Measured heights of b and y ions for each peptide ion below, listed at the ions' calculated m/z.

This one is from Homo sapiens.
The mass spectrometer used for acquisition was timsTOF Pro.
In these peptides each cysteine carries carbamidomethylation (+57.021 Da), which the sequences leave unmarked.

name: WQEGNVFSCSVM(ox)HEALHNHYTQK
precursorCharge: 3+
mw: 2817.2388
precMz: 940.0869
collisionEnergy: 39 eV
mz_array: [854.348, 501.209, 1222.021, 861.389, 1252.558, 676.341, 1188.036, 539.282]
intensity_array: [999, 761, 761, 508, 410, 385, 352, 74]
label: ["b14++", "b4+", "b20++", "b7+", "y21++", "y5+", "y20++", "y4+"]

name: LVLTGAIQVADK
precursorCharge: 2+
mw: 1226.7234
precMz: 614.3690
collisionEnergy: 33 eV
mz_array: [902.494, 560.304, 1015.578, 326.244, 333.177, 432.245, 744.425, 801.446, 673.388, 484.313, 427.292, 796.493]
intensity_array: [999, 587, 501, 390, 357, 334, 320, 301, 293, 279, 275, 119]
label: ["y9+", "y5+", "y10+", "b3+", "y3+", "y4+", "y7+", "y8+", "y6+", "b5+", "b4+", "b8+"]

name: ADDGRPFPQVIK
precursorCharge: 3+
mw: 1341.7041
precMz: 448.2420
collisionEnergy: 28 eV
mz_array: [636.341, 578.827, 521.314, 584.377, 759.342, 302.098, 366.226, 612.274, 1083.522, 487.324, 359.265, 856.395, 828.498, 260.197, 515.221, 731.445, 1041.620, 984.453]
intensity_array: [999, 505, 407, 340, 317, 266, 243, 243, 227, 211, 200, 195, 165, 142, 140, 135, 87, 21]
label: ["y11++", "y10++", "y9++", "y5+", "b7+", "b3+", "y6++", "b6+", "b10+", "y4+", "y3+", "b8+", "y7+", "y2+", "b5+", "y6+", "y9+", "b9+"]

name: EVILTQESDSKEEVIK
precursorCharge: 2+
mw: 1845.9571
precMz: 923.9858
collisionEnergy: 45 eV
mz_array: [342.202, 260.197, 1034.536, 1163.579, 455.286, 1359.664, 1392.685, 1700.859, 1505.769, 745.445, 832.477]
intensity_array: [999, 722, 474, 474, 460, 445, 445, 416, 299, 292, 160]
label: ["b3+", "y2+", "y9+", "y10+", "b4+", "b12+", "y12+", "b15+", "y13+", "y6+", "y7+"]

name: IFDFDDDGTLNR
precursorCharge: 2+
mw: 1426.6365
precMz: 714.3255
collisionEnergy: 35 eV
mz_array: [905.396, 376.187, 523.255, 790.369, 1052.464, 675.342, 1167.491, 560.315, 753.309, 1314.560]
intensity_array: [999, 862, 708, 571, 514, 451, 451, 445, 108, 63]
label: ["y8+", "b3+", "b4+", "y7+", "y9+", "y6+", "y10+", "y5+", "b6+", "y11+"]

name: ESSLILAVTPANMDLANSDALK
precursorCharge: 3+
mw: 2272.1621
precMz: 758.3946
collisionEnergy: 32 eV
mz_array: [815.909, 730.856, 914.519, 680.332, 539.266, 714.403, 946.484, 831.457, 530.282, 304.114, 417.198, 872.451, 718.373, 643.366, 813.472, 1077.525, 1359.657, 647.336]
intensity_array: [999, 874, 859, 823, 735, 713, 713, 691, 668, 661, 654, 632, 573, 485, 426, 367, 272, 66]
label: ["y16++", "y14++", "b9+", "y13++", "y10++", "b7+", "y9+", "y8+", "b5+", "b3+", "b4+", "y17++", "y7+", "b6+", "b8+", "y10+", "y13+", "y6+"]

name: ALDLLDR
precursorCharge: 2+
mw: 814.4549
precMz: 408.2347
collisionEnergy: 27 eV
mz_array: [631.341, 290.146, 516.314, 300.155, 403.230, 744.425]
intensity_array: [999, 404, 377, 263, 259, 232]
label: ["y5+", "y2+", "y4+", "b3+", "y3+", "y6+"]

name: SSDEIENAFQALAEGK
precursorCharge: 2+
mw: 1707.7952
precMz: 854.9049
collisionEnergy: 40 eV
mz_array: [333.177, 863.462, 588.335, 290.098, 846.348, 517.298, 404.214, 532.225, 204.134, 419.141, 1177.585, 716.394, 1048.542, 775.310, 934.499]
intensity_array: [999, 875, 717, 703, 682, 641, 593, 572, 531, 503, 420, 351, 351, 324, 276]
label: ["y3+", "y8+", "y6+", "b3+", "b8+", "y5+", "y4+", "b5+", "y2+", "b4+", "y11+", "y7+", "y10+", "b7+", "y9+"]

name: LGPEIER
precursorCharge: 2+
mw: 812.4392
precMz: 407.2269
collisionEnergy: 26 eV
mz_array: [700.362, 546.288, 643.341, 417.246, 304.162]
intensity_array: [999, 671, 602, 260, 212]
label: ["y6+", "y4+", "y5+", "y3+", "y2+"]

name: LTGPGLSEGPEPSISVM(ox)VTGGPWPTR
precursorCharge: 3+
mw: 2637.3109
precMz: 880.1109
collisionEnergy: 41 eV
mz_array: [752.385, 871.442, 1038.510, 656.352, 373.219, 539.319, 770.394, 970.510, 812.415, 713.373, 755.393, 909.468, 1222.595]
intensity_array: [999, 905, 656, 493, 487, 468, 468, 387, 381, 356, 319, 312, 119]
label: ["y14++", "y8+", "b11+", "y5+", "y3+", "b6+", "y7+", "y9+", "b9+", "y6+", "b8+", "b10+", "b13+"]

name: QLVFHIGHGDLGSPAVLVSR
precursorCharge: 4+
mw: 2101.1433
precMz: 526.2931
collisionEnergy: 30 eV
mz_array: [474.303, 741.462, 573.372, 681.352, 644.409, 609.325, 828.494, 765.397, 361.219, 242.150, 552.783, 341.218, 262.151, 625.346, 738.430, 637.836, 989.532, 1104.558, 932.510, 1274.664, 557.317, 1361.696, 885.515]
intensity_array: [999, 609, 519, 434, 384, 344, 329, 303, 297, 253, 253, 250, 230, 221, 218, 204, 166, 166, 163, 143, 131, 119, 70]
label: ["y4+", "y7+", "y5+", "b13++", "y6+", "b11++", "y8+", "b15++", "y3+", "b2+", "b10++", "b3+", "y2+", "b5+", "b6+", "b12++", "b9+", "b10+", "b8+", "b12+", "y11++", "b13+", "y9+"]

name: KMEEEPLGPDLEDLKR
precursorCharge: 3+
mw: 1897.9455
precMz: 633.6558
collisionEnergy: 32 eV
mz_array: [518.228, 521.780, 387.229, 578.322, 660.367, 493.269, 857.407, 888.479, 744.323, 620.300, 647.271, 531.325, 416.298, 389.185, 691.370, 626.848, 773.452, 914.429, 985.531, 1042.553, 1155.637]
intensity_array: [999, 552, 493, 489, 485, 443, 375, 354, 341, 325, 316, 312, 303, 270, 270, 253, 240, 219, 219, 156, 84]
label: ["b4+", "y9++", "y6++", "y10++", "y5+", "y8++", "b7+", "y7+", "b6+", "b11++", "b5+", "y4+", "y3+", "b3+", "y12++", "y11++", "y6+", "b8+", "y8+", "y9+", "y10+"]

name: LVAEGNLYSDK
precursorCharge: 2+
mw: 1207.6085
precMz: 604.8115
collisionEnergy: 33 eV
mz_array: [996.463, 925.426, 512.235, 739.362, 796.384, 349.172]
intensity_array: [999, 638, 405, 377, 372, 328]
label: ["y9+", "y8+", "y4+", "y6+", "y7+", "y3+"]